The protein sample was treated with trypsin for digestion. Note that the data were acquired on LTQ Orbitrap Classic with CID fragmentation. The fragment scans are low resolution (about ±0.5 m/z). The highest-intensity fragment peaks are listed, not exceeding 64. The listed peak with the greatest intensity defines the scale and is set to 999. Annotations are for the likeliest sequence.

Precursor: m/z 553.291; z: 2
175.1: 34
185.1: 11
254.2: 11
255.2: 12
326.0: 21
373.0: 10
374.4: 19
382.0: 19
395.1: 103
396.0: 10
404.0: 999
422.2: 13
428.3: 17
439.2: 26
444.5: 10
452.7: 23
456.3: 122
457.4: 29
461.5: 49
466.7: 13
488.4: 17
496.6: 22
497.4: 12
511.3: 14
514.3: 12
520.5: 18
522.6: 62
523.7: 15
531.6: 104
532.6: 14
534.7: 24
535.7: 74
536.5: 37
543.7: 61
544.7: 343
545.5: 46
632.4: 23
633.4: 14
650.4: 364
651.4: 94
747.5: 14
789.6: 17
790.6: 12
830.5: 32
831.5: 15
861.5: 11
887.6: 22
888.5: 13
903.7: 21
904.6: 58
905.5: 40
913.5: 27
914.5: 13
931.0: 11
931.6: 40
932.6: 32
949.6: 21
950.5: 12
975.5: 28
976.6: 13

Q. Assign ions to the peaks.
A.
m/z 175.1: y1
m/z 395.1: y7-H2O++
m/z 404.0: y7++
m/z 456.3: b4
m/z 457.4: b4 isotope
m/z 461.5: y8++
m/z 544.7: precursor-H2O++
m/z 632.4: y6-H2O
m/z 650.4: y6
m/z 651.4: y6 isotope
m/z 830.5: b8
m/z 831.5: b8 isotope
m/z 904.6: y8-NH3
m/z 905.5: y8-NH3 isotope
m/z 913.5: b9-H2O
m/z 931.6: b9
m/z 975.5: y9-NH3
m/z 976.6: y9-NH3 isotope

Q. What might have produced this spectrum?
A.
#1 IADRPGGYTR 99%

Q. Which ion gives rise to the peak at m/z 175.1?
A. Identity of m/z 175.1: y1 - the last residue (R), charge 1+.

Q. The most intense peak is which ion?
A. The peak at m/z 404.0 is assigned to y7++, which represents the last 7 residues (RPGGYTR), charge 2+.